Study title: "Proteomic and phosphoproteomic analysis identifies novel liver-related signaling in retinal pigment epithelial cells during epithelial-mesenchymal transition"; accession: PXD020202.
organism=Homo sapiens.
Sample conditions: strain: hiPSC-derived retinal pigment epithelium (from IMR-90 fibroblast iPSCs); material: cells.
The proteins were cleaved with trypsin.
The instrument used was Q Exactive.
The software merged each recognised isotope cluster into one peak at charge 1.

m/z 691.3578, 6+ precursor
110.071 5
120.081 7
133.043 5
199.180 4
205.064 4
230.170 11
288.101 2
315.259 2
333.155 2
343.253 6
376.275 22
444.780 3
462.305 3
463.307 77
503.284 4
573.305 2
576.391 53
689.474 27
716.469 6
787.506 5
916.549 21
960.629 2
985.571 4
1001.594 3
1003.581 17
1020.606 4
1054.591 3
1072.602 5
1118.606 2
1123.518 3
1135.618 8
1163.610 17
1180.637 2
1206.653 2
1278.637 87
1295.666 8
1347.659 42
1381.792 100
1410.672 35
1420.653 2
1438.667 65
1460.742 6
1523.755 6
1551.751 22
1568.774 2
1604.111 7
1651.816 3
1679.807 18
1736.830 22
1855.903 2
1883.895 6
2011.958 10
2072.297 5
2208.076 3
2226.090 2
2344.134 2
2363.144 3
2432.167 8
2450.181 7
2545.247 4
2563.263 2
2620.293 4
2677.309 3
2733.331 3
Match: (+229.16)-K(+229.16)EAESC(+57.02)DC(+57.02)LQGFQLTHSLGGGTGSGM(+15.99)GTLLISK(+229.16) (confidence 0.50) / (+229.16)-K(+229.16)EAESC(+57.02)DC(+57.02)LQGFQLTHSLGGGTGSGM(+15.99)GTLLLSK(+229.16) (confidence 0.50)
The I/L forms fit the peaks equally well.
Labelled peaks under the best match: 1278.637 b7, 463.307 y2, 1438.667 b8, 576.391 y3, 1410.672 a8, 689.474 y4, 1736.830 b11, 376.275 y1, 1551.751 b9, 916.549 b4, 1679.807 b10, 1163.610 b6, 1003.581 b5, 230.170 whole tag, 2011.958 b13, 1135.618 a6, 2432.167 b17-18, 2450.181 b17, 120.081 imm(F), 1523.755 a9, 1883.895 b12, 716.469 b2, 133.043 imm(C(cam)), 787.506 b3, 110.071 imm(H), 2545.247 b18-18, 985.571 b5-18, 2620.293 b19, 205.064 internal-GM(+15.99), 2677.309 b20, 2208.076 b15-18, 1651.816 a10, 2363.144 b16, 2563.263 b18, 333.155 internal-QGF, 1855.903 a12, 2226.090 b15, 1420.653 b8-18, 573.305 b6-18(2+), 960.629 y7